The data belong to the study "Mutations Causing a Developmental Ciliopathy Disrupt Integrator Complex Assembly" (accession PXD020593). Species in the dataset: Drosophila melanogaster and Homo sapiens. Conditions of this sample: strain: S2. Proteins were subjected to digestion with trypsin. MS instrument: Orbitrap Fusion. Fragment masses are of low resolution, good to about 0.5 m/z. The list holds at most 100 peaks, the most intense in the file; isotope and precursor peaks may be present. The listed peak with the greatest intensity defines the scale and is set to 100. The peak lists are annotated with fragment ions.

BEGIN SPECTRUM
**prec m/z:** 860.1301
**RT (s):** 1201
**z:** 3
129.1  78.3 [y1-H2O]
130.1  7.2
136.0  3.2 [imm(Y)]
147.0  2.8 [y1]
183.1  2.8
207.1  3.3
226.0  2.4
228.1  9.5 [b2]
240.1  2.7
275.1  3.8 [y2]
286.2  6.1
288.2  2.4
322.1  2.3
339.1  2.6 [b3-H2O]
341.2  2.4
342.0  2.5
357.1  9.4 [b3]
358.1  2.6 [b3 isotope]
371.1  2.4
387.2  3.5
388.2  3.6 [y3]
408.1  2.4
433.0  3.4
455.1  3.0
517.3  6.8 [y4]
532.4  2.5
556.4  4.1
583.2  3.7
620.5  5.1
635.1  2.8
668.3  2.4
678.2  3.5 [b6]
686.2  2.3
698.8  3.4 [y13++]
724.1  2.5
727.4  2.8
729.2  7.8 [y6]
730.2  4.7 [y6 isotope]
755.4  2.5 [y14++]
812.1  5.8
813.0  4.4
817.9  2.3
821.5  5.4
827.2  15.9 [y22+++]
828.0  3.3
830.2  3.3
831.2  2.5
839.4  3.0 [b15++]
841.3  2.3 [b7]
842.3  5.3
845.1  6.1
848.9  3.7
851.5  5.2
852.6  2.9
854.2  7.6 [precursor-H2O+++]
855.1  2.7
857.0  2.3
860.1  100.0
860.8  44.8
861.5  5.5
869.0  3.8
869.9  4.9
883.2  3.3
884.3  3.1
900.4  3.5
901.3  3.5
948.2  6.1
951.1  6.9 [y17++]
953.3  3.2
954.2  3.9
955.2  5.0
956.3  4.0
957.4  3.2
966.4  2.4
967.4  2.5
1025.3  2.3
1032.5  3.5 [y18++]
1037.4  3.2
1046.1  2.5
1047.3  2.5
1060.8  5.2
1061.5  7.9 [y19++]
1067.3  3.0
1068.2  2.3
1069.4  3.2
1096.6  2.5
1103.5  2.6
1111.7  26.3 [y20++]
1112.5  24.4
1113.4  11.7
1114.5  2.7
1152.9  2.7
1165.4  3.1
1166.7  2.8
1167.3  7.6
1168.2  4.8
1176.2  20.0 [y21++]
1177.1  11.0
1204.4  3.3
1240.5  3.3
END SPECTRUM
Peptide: VKETGYYDILGVKPNATPDELKK (0.99)
PTMs: none; Elemental formula: C117H188N28O37; Calculated mass: 2577.3690 Da; Precursor error: -0.2 ppm; Explained intensity: 35%; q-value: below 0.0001; From protein: DnaJ-like-2, isoform A (Droj2, Q9VFV9); Position in protein: 2-24; Taxon: Drosophila melanogaster; Measured neutral mass: 2577.368 Da; Residues whose order the peaks leave open: D8-I9, G11-N15, A16-T17, P18-D19